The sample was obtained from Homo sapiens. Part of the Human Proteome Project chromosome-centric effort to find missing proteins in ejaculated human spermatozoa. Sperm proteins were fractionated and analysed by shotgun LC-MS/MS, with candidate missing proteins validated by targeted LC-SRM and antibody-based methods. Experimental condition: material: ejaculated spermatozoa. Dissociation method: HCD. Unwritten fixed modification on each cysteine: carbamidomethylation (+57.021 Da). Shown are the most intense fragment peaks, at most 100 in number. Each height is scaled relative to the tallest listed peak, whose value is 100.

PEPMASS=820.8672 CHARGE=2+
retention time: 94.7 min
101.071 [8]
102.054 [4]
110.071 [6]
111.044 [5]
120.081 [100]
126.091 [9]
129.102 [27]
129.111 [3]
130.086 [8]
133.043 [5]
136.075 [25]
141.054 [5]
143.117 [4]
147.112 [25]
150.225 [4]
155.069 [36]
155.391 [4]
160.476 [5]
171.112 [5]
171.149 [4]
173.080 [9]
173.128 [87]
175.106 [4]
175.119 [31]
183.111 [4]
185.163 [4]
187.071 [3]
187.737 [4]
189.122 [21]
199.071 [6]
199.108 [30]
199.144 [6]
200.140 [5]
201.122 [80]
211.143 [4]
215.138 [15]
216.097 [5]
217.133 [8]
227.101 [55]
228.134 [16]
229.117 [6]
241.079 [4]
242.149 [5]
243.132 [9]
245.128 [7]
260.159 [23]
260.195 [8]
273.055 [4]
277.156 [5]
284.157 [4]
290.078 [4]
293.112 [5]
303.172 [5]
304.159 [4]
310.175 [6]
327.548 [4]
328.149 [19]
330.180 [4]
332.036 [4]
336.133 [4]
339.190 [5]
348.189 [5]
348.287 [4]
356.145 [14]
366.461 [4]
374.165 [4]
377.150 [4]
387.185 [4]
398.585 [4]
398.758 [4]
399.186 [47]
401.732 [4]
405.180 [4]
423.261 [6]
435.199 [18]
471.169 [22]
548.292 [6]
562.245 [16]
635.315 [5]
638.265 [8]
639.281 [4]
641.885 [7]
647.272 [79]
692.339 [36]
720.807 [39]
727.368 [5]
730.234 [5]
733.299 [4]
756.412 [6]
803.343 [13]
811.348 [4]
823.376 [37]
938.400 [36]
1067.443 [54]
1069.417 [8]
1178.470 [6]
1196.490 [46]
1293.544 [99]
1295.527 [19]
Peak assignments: 175.119 is y1 +R, 304.159 is y2 +E, 435.199 is y3 +M, 548.292 is y4 +I, 635.315 is y5 +S, 692.339 is y6 +G, 823.376 is y7 +M, 938.400 is y8 +D, 1067.443 is y9 +E, 1196.490 is y10 +E, 1293.544 is y11 +P, 647.272 is y11++, 720.807 is y12++ +F, 201.122 is b2 +SI, 348.189 is b3 +F, 1178.470 is y10-H2O, 638.265 is y11-H2O++, 183.111 is b2-H2O, 330.180 is b3-H2O, 173.128 is a2, 199.108 is int(PE-CO), 217.133 is int(FP-CO), 227.101 is int(PE), 245.128 is int(FP), 356.145 is int(PEE), 471.169 is int(PEED), 102.054 is Imm-E, 120.081 is Imm-F
Top hit: SIFPEEDMGSIMER, 99%
Mods: none
Molecular formula: C69H109N17O25S2
Theoretical neutral mass: 1639.7222 Da
Share of listed intensity explained: 61%
Bonds covered: 12 of 13
Source protein: Disintegrin and metalloproteinase domain-containing protein 32 (ADAM32, Q8TC27)
Position in protein: 661-674
Species: Homo sapiens
Measured neutral mass: 1639.720 Da
Stretches of unproven order: S1-I2